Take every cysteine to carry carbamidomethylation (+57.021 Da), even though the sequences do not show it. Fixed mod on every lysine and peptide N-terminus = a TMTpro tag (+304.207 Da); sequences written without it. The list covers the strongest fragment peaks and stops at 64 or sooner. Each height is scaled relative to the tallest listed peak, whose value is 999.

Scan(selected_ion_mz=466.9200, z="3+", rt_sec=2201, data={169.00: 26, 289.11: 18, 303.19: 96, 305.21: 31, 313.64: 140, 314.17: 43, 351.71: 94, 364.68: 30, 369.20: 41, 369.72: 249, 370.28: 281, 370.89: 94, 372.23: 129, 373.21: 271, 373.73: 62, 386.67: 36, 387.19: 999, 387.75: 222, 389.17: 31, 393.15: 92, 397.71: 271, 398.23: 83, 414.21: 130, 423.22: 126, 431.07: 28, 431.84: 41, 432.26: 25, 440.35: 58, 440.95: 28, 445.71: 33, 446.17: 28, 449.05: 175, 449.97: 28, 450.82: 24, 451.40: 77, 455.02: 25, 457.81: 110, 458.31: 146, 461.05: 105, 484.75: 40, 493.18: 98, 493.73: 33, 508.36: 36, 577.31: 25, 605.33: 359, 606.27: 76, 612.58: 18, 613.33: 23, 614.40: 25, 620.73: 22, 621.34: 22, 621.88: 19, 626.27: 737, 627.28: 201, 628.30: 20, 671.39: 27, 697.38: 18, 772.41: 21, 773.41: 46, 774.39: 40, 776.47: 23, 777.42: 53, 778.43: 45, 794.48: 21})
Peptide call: YHPAPDAPAR (99%)
PTMs: only the fixed ones
Molecular formula: C57[13C]7H96N16[15N]2O17
Backbone bonds with an ion: 4 of 9
Protein: Putative thioesterase (KY5_7339, A0A291QLE5)
Position in protein: 14-23
Protein's organism: Streptomyces formicae
Ion assignments: b2++ at 303.19, y6++ at 313.64, b3++ at 351.71, b4++ at 387.19, y8++ at 397.71, y4+ at 414.21, a1+ at 440.35, parent-H2O+++ at 461.05, b6++ at 493.18, b2+ at 605.33, b2+ M+1 at 606.27, y6+ at 626.27, y6+ M+1 at 627.28, y7+ at 697.38, b4+ at 773.41, y8+ at 794.48

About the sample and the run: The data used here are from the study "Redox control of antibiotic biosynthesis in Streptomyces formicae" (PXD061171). Organism(s): Streptomyces formicae. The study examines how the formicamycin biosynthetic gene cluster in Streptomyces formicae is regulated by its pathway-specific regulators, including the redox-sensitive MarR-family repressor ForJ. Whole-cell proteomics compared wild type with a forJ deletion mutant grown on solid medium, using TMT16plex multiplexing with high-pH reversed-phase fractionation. Recorded for this sample: material: whole-cell biomass; medium: SFM agar; time: 5 days growth. The digest was prepared with trypsin. Instrument = Orbitrap Eclipse; fragmentation = CID. MS2 resolution: low (0.5 m/z tolerance).